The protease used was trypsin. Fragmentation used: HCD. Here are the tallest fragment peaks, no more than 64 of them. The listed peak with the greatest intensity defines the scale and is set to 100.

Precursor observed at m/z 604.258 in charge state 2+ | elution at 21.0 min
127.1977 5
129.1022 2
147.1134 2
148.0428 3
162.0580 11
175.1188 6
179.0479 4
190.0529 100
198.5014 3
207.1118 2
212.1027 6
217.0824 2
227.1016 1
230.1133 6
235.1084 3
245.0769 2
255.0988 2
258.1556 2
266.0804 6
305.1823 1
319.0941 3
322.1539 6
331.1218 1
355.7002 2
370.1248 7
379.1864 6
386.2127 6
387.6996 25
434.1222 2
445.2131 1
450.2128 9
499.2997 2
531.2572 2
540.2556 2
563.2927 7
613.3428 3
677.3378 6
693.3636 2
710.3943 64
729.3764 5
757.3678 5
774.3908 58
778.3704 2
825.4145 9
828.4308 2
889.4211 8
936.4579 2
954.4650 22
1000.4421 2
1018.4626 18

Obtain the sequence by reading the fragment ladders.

Converting the precursor at m/z 604.258 (2+) to neutral mass gives 1206.501 Da.

y ions: C-terminus first, starting mass water plus a proton (19.018):
y1 175.1188: +156.1010 = R
y2 322.1539: +147.0351 = M(+15.99)
y3 450.2128: +128.0589 = Q
y4 563.2927: +113.0799 = L/I
y5 677.3378: +114.0451 = N
y6 774.3908: +97.0530 = P
y7 889.4211: +115.0303 = D
y8 1018.4626: +129.0415 = E
Taking the last y ion from MH+ leaves 189.05 = M(+15.99) with the terminal +42.01

b series (read from the N-terminus; start 1.007, a proton):
b1 190.0529: +189.0456 = M(+15.99) with the terminal +42.01
b2 319.0941: +129.0412 = E
b3 434.1222: +115.0281 = D

The matching sequence is [Acetyl]-M[Oxidation]EDPNLQM[Oxidation]R, which has a calculated mass of 1206.501 Da. Note that the steps do not separate L from I.

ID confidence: 0.99
Ions assigned: 162.0580 is a1, 175.1188 is y1, 190.0529 is b1, 212.1027 is PN internal, 217.0824 is ED-CO internal, 245.0769 is ED internal, 255.0988 is b2-CH4SO, 258.1556 is y2-CH4SO, 319.0941 is b2, 322.1539 is y2, 355.7002 is y6-CH4SO(2+), 370.1248 is b3-CH4SO, 379.1864 is y6-NH3(2+), 386.2127 is y3-CH4SO, 387.6996 is y6(2+), 434.1222 is b3, 445.2131 is y7(2+), 450.2128 is y3, 499.2997 is y4-CH4SO, 563.2927 is y4, 613.3428 is y5-CH4SO, 677.3378 is y5, 710.3943 is y6-CH4SO, 757.3678 is y6-NH3, 774.3908 is y6, 825.4145 is y7-CH4SO, 889.4211 is y7, 954.4650 is y8-CH4SO, 1000.4421 is y8-H2O, 1018.4626 is y8